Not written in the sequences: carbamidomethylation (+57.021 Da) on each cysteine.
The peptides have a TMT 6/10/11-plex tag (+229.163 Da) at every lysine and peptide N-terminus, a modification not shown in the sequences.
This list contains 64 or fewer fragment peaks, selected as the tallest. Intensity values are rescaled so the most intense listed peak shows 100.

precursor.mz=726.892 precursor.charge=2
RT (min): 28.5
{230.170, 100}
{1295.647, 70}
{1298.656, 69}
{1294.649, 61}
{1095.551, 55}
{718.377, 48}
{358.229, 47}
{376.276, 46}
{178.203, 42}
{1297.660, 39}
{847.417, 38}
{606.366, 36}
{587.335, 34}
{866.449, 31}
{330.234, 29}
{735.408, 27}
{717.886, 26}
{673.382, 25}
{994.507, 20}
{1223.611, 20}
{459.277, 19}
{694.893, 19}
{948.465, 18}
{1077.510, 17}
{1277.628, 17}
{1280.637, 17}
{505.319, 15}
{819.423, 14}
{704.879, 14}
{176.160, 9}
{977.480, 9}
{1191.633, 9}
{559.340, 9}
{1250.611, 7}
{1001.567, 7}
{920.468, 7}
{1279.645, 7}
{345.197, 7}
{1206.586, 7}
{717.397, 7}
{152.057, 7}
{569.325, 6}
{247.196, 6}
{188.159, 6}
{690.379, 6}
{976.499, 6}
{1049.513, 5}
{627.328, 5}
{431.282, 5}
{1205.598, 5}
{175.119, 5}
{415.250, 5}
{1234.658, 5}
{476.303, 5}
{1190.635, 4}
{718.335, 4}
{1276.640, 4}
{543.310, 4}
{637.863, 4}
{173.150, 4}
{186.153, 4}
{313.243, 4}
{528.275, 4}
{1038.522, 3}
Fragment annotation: 376.28 = y1 | 505.32 = y2 | 606.37 = y3 | 735.41 = y4 | 866.45 = y5 | 994.51 = y6 | 1095.55 = y7 | 358.23 = b1 | 459.28 = b2 | 587.34 = b3 | 718.38 = b4 | 847.42 = b5 | 948.47 = b6 | 1077.51 = b7 | 717.40 = y4-H2O | 976.50 = y6-H2O | 977.48 = y6-NH3 | 569.33 = b3-H2O | 330.23 = a1 | 431.28 = a2 | 559.34 = a3 | 690.38 = a4 | 819.42 = a5 | 920.47 = a6 | 1049.51 = a7 | 717.89 = p-H2O++ | 230.17 = intact tag
Top hit: QTQMETEK, secure, 99%
Matched intensity: 56%; Order not fixed by the main ion series: none

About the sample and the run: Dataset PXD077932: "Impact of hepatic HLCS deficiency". This sample is of Mus musculus origin. Recorded for this sample: run type: fraction series; material: liver; genotype: Hlcs floxed; time: 24 h fasted; tmt mix: eGFP-injected control and iCre-injected Hlcs liver knockout; fraction: 19. Protease for the digest: trypsin. Spectra were recorded on Orbitrap Fusion Lumos using HCD fragmentation.